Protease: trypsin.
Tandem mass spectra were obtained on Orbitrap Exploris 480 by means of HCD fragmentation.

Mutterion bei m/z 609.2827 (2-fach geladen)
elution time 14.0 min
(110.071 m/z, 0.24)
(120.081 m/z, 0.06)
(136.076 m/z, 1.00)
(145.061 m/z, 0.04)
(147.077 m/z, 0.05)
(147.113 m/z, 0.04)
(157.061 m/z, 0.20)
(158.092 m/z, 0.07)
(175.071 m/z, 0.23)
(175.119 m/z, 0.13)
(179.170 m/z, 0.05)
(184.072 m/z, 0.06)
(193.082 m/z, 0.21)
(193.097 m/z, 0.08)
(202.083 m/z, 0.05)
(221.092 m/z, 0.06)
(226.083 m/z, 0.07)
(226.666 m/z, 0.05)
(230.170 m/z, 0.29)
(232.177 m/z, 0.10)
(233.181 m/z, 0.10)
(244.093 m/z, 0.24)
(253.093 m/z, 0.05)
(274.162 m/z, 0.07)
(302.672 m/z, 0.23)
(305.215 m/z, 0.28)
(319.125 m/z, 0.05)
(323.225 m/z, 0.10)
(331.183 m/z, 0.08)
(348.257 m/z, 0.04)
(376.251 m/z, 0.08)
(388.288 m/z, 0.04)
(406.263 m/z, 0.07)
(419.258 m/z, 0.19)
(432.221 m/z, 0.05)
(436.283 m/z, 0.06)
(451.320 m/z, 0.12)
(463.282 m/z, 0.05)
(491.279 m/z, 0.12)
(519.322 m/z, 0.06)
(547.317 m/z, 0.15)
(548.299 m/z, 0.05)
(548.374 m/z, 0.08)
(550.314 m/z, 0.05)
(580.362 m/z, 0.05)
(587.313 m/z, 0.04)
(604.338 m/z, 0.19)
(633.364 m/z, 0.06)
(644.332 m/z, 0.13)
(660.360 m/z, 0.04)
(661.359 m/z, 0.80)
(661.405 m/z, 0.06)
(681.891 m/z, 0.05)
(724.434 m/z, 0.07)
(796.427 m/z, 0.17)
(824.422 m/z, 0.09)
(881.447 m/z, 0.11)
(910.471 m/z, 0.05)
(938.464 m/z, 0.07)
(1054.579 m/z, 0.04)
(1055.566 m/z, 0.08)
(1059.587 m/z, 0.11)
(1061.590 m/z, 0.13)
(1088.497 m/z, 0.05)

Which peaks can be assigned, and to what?
193.082: y2 +SS; 419.258: b1 +[TMTpro]-N; 547.317: b2 +Q; 604.338: b3 +G; 661.359: b4 +G; 824.422: b5 +Y; 881.447: b6 +G; 938.464: b7 +G; 175.071: y2-H2O; 319.125: y4-H2O; 587.313: b3-NH3; 644.332: b4-NH3; 519.322: a2; 633.364: a4; 796.427: a5; 910.471: a7; 145.061: internal GS; 184.072: internal GGS-H2O; 193.097: internal GY-CO; 202.083: internal GGS; 221.092: internal GY; 136.076: Y immonium; 305.215: cleaved tag

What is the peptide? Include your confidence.
1) [TMTpro]-NQGGYGGSSS | 0.99

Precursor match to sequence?
m/z calculated: 609.2895. Resulting error: -11.2 ppm.